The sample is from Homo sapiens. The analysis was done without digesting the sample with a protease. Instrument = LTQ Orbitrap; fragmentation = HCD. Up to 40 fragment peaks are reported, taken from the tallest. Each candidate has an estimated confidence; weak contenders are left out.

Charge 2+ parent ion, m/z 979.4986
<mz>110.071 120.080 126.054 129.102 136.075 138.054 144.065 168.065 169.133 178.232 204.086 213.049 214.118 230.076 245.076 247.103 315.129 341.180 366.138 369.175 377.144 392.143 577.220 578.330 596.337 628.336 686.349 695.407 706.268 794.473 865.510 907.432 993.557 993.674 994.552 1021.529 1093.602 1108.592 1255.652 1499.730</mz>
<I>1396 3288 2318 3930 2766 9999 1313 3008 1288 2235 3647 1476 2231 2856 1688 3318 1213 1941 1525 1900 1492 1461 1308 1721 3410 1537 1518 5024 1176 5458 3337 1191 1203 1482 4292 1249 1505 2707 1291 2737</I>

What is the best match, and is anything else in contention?
DGPVKVVVAENFDEIVNN
Match confidence: confident, 99%

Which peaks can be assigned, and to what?
247.103  y2
369.175  b4
596.337  b6
695.407  b7
794.473  b8
865.510  b9
994.552  b10
1108.592  b11
1255.652  b12
628.336  b12^2
1499.730  b14
230.076  y2-17
578.330  b6-18
341.180  a4
214.118  int. VN
245.076  int. DE
315.129  int. AEN
377.144  int. NFD
392.143  int. FDE
120.080  F immonium

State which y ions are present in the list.
y2.

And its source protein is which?
Protein disulfide-isomerase A3 (PDIA3, P30101), residues 375 to 392.

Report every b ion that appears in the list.
b4, b6, b7, b8, b9, b10, b11, b12 and b14.